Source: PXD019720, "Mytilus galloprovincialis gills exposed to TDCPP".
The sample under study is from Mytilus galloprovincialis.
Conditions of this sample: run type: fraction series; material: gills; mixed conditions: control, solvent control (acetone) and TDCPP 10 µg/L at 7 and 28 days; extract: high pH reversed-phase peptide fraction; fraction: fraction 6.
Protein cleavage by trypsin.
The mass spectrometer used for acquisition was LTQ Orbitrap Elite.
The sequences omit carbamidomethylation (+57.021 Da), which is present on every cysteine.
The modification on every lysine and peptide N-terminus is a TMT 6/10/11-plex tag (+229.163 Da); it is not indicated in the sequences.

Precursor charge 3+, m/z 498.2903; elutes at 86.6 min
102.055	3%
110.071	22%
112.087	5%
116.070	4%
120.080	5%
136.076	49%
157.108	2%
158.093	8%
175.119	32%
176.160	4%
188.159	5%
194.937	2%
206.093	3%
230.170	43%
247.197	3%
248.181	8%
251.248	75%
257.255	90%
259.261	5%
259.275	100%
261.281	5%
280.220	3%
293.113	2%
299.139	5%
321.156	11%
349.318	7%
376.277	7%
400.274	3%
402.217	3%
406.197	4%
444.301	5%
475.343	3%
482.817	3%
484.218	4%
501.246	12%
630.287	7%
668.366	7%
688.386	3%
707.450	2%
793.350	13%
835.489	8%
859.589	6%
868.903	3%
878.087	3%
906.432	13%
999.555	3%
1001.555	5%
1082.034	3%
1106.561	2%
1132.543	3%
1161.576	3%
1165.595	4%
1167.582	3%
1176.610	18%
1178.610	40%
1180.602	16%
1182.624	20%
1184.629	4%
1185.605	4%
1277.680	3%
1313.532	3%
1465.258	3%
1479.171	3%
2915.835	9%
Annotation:
175.119  y(1)+ +R
501.246  y(3)+ +YY
630.287  y(4)+ +E
793.350  y(5)+ +Y
906.432  y(6)+ +L
157.108  y(1)-H2O+
158.093  y(1)-NH3+
321.156  y(2)-NH3+
484.218  y(3)-NH3+
102.055  imm E
112.087  imm R-NH3
136.076  imm Y
230.170  cleaved tag
Peptide candidates:
* KLYEYYR | very strong, 98%
Modified residues: only the fixed ones; Elemental formula: C66[13C]8H111N13[15N]2O17; Precursor error: -0.1 ppm; Matched intensity: 27%; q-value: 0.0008